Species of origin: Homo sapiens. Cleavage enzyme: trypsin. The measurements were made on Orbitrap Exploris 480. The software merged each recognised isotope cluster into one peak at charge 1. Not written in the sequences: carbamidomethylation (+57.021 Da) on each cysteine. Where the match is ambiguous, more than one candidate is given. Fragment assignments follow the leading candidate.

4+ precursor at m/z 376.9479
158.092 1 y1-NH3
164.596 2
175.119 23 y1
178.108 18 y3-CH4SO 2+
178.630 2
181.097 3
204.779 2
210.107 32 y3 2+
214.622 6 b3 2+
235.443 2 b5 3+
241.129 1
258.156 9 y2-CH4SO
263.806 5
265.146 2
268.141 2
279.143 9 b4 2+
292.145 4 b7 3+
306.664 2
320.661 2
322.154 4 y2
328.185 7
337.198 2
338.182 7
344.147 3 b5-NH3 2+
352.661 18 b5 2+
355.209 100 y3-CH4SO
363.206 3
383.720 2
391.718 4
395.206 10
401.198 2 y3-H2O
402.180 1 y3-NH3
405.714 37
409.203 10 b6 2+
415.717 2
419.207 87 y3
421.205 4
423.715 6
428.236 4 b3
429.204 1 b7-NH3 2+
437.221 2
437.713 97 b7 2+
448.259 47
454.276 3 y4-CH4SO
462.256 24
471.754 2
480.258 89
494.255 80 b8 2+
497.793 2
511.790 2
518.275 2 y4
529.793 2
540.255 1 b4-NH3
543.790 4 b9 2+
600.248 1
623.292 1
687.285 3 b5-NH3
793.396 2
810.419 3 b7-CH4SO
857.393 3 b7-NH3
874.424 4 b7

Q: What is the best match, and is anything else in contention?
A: RRDEM[+15.9949]LGLVPM[+15.9949]R, 99%

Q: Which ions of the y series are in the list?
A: y1, y2, y3 and y4.

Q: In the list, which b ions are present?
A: b3, b4, b5, b6, b7, b8 and b9.

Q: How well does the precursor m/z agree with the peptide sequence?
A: Taking 376.9485 as the calculated m/z, the error equals -1.7 ppm.